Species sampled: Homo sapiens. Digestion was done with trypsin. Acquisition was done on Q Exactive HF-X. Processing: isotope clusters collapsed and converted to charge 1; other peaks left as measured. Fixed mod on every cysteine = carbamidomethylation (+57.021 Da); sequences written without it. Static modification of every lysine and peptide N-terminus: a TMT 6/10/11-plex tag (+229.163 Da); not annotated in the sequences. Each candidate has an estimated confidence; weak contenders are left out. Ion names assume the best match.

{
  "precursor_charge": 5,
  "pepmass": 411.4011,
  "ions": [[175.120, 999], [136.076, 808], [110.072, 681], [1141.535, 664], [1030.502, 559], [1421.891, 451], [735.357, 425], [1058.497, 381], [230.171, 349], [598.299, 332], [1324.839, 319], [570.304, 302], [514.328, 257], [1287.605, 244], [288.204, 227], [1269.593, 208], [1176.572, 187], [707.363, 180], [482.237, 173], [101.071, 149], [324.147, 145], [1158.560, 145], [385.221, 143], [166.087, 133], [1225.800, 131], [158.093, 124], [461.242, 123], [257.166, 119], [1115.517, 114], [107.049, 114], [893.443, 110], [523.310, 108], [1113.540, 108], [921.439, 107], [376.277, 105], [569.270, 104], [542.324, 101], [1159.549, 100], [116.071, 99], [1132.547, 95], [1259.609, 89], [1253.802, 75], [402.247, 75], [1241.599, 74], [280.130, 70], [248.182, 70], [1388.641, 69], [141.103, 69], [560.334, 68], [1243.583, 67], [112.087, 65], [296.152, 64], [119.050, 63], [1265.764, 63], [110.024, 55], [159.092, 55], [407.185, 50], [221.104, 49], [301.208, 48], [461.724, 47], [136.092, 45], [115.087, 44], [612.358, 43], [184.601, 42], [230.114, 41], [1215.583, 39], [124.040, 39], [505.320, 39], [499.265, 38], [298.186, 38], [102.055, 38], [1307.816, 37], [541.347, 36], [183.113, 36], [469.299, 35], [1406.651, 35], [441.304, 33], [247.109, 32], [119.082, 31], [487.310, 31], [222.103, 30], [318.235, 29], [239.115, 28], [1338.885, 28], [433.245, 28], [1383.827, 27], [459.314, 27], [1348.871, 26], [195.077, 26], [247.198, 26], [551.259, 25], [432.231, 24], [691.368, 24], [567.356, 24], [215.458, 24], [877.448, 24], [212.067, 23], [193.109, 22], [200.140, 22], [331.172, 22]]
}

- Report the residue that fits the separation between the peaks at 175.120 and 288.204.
  gap=113.084; residue=leucine or isoleucine (L/I); residue mass=113.084

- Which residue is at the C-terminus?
  Arginine, symbol R.

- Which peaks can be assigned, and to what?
  101.07 → Imm-Q
110.07 → Imm-H
112.09 → Imm-R-NH3
136.08 → Imm-Y
136.09 → y2-NH3^2
158.09 → y1-NH3
159.09 → Imm-W
175.12 → y1
221.10 → internal HT-H2O
230.11 → internal TQ
230.17 → cleaved tag
239.12 → internal HT
288.20 → y2
296.15 → internal HW-CO
301.21 → b1
324.15 → internal HW
385.22 → y3-NH3
402.25 → y3
433.25 → a2
461.24 → b2
499.27 → y4-NH3
570.30 → a3
598.30 → b3
707.36 → a4
735.36 → b4
893.44 → a5
921.44 → b5
1030.50 → a6
1058.50 → b6
1115.52 → y9-NH3
1132.55 → y9
1141.54 → b7-H2O
1159.55 → b7
1259.61 → a8
1269.59 → b8-H2O
1287.61 → b8

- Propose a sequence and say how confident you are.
  ACHHWHTQYSNNIR
Assignment confidence: 99%

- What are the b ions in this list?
  b1, b2, b3, b4, b5, b6, b7 and b8.